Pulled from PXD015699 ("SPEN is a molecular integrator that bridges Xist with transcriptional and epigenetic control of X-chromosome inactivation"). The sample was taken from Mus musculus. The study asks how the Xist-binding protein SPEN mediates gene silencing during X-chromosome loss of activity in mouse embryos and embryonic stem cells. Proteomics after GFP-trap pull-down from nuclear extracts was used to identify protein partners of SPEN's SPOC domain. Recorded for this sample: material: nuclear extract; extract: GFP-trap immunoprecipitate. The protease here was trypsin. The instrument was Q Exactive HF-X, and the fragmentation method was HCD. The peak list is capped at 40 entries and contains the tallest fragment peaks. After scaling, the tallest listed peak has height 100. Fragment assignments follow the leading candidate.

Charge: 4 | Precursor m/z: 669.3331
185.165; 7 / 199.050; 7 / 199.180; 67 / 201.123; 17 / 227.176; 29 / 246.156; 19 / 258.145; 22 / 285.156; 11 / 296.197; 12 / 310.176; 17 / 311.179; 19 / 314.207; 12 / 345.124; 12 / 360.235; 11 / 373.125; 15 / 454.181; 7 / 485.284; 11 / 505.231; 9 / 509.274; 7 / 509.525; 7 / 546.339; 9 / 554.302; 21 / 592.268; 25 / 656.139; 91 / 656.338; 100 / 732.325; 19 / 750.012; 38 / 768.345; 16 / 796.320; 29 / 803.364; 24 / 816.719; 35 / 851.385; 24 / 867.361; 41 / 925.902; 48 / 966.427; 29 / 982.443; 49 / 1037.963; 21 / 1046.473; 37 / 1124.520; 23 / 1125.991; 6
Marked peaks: y13^2 at 768.345, y16^2 +AED at 925.902, y17^2 +L at 982.443, y18^2 +Q at 1046.473, y20^2 +GV at 1124.520, y20^3 at 750.012, y22^3 +SL at 816.719, b2 +LL at 227.176, b3 +S at 314.207, y18-NH3^2 at 1037.963, b3-H2O at 296.197, a2 at 199.180, int. SLG at 258.145, int. GVQ at 285.156
Peptide: LLSLGVQLAEDDRHSHMTQGHSSR [fairly confident, 90%]
Modifications: none
Calculated monoisotopic mass: 2673.3041 Da
Mass error: -0.3 ppm
Share of listed intensity explained: 42%
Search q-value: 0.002
From protein: Paternally-expressed gene 3 protein (Peg3, Q3URU2)
Residues: 129-152
Taxon: Mus musculus
Observed mass: 2673.303 Da
Order taken from the database: G5-V6, A9-D11, D12-R24